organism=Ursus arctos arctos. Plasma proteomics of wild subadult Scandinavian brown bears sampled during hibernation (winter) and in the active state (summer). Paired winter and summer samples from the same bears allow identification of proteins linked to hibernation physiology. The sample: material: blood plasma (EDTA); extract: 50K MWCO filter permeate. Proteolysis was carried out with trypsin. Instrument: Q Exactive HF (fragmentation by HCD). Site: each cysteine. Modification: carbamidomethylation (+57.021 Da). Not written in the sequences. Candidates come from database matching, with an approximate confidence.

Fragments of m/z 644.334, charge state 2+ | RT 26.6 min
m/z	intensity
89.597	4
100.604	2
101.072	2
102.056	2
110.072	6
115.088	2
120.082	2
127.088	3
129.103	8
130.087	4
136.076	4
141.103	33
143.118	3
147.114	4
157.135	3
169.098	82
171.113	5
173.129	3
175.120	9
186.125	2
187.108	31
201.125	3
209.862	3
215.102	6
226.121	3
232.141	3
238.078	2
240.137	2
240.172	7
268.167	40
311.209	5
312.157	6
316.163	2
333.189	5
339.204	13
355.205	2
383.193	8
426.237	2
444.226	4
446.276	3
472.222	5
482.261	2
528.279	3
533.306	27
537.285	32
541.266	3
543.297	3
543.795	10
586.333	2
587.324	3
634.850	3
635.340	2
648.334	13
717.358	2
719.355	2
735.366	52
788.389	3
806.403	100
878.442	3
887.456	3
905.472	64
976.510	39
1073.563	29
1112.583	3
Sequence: DVPAVASDSITGR
Certainty: 99%
PTMs: none; Theoretical neutral mass: 1286.6466 Da; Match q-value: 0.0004; Stretches of unproven order: D1-V2
Fragment annotation:
ion	m/z
int(PA-CO)	141.10
int(AV-CO)	143.12
int(PA)	169.10
int(AV)	171.11
int(SI-CO)	173.13
y_1	175.12
a_2	187.11
int(SI)	201.13
b_2	215.10
y_2	232.14
int(VPA)	268.17
b_3	312.16
y_3-NH3	316.16
y_3	333.19
int(PAVA)	339.20
b_4	383.19
int(PAVAS)	426.24
y_4	446.28
b_5	482.26
y_11-H2O++	528.28
y_5	533.31
y_11++	537.29
int(PAVASD)	541.27
y_6	648.33
y_7-H2O	717.36
y_7	735.37
y_8-H2O	788.39
y_8	806.40
y_9-H2O	887.46
y_9	905.47
y_10	976.51
y_11	1073.56